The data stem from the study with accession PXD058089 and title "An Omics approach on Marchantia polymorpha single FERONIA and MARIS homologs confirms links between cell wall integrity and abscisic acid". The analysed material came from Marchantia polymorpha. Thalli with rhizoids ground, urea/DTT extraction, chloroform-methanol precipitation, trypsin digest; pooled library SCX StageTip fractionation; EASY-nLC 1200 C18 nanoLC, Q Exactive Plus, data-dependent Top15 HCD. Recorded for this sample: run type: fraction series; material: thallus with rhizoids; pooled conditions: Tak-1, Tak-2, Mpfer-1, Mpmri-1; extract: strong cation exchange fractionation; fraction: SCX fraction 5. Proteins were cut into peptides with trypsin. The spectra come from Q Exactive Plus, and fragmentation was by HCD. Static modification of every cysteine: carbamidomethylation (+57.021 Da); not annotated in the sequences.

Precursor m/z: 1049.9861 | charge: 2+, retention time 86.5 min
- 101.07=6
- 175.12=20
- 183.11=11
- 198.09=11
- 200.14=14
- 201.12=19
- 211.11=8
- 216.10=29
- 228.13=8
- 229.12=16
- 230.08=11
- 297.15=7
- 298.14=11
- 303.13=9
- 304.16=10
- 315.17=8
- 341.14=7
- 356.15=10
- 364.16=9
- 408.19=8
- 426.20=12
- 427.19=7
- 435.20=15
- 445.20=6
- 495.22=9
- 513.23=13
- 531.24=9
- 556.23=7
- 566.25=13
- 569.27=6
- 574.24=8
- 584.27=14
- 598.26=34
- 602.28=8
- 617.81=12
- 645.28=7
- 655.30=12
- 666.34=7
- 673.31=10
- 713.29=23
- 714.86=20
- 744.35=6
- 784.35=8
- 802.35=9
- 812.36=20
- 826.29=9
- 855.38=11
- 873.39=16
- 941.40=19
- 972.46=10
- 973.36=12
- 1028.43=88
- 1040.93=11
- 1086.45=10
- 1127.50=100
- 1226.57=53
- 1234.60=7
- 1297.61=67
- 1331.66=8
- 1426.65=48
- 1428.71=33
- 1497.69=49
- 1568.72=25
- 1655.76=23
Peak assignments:
175.12: y1
304.16: y2
435.20: y3
598.26: y4
713.29: y5
812.36: y6
941.40: y7
1028.43: y8
1127.50: y9
1226.57: y10
1297.61: y11
1426.65: y12
1497.69: y13
1568.72: y14
1655.76: y15
229.12: b2
531.24: b5
602.28: b6
673.31: b7
802.35: b8
873.39: b9
972.46: b10
211.11: b2-H2O
298.14: b3-H2O
513.23: b5-H2O
584.27: b6-H2O
655.30: b7-H2O
784.35: b8-H2O
855.38: b9-H2O
201.12: a2
198.09: internal SQ-H2O
216.10: internal SQ
297.15: internal VSQ-H2O
303.13: internal SQS
315.17: internal VSQ
101.07: Q immonium
Match: EVSQSAAEAVVSEVDYMER (prob. 99%)
Precursor error: +2.5 ppm; Cleavages seen: 16 of 18; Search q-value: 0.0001; Precursor neutral mass: 2097.958 Da; Stretches of unproven order: E1-V2, S3-Q4